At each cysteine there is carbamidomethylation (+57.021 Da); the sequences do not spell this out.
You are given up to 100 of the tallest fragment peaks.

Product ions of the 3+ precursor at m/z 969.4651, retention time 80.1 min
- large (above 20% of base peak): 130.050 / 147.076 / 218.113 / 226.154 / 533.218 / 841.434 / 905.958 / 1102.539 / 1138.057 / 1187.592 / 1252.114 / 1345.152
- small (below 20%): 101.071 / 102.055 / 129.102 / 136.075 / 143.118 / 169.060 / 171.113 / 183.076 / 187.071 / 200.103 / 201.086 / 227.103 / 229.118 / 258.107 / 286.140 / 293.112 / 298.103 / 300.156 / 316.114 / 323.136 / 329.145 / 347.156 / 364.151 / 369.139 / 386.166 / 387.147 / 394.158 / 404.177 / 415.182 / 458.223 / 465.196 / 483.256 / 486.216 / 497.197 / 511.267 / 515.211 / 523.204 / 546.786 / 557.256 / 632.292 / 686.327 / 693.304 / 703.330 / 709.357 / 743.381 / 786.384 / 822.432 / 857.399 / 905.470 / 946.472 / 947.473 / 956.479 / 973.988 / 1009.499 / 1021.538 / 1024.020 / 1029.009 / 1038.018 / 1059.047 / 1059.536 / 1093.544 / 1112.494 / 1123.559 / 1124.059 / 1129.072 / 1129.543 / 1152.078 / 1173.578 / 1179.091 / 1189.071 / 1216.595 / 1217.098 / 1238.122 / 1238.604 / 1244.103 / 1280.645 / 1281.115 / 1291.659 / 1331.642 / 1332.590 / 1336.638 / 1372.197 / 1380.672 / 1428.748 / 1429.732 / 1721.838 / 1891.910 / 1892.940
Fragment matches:
a_2 101.071
imm. E 102.055
y_1-NH3 130.050
imm. Y 136.075
internal IG-CO 143.118
y_1 147.076
internal GE-H2O 169.060
internal IG 171.113
internal GE 187.071
y_2-H2O 200.103
y_2-NH3 201.086
y_2 218.113
internal PK 226.154
internal EP 227.103
internal VE 229.118
b_3 258.107
internal VEG 286.140
internal YE 293.112
internal EGE-H2O 298.103
internal EIG 300.156
internal EGE 316.114
y_3-H2O 329.145
y_3 347.156
internal YEA 364.151
y_4-H2O 386.166
y_4-NH3 387.147
y_4 404.177
internal VEGE 415.182
internal TYEA 465.196
b_5 483.256
b_11++ 511.267
y_5-H2O 515.211
internal ETYE 523.204
y_5 533.218
b_12++ 546.786
y_6 632.292
y_7 703.330
b_7 709.357
b_16++ 743.381
b_8 822.432
b_18++ 841.434
b_19++ 905.958
b_20-H2O++ 947.473
b_20++ 956.479
b_11 1021.538
b_21-H2O++ 1029.009
b_21++ 1038.018
b_22-H2O++ 1093.544
b_22++ 1102.539
b_23-NH3++ 1129.543
b_23++ 1138.057
b_24-NH3++ 1179.091
b_24++ 1187.592
b_25++ 1252.114
b_26++ 1280.645
b_14 1291.659
b_27-NH3++ 1336.638
b_27++ 1345.152
b_28++ 1380.672
b_15 1428.748
Leading candidate: AGEPKPEIGAAAAQHGPVETYEAVEGEAQ
Posterior probability: 99%
Error: +0.2 ppm
Share of listed intensity explained: 83%
Bonds covered: 20 of 28
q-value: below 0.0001
Measured neutral mass: 2905.373 Da

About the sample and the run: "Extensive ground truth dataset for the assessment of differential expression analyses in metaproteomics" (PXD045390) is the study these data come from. The peptides come from proteins digested with trypsin. Recorded with HCD fragmentation (instrument: Orbitrap Exploris 480).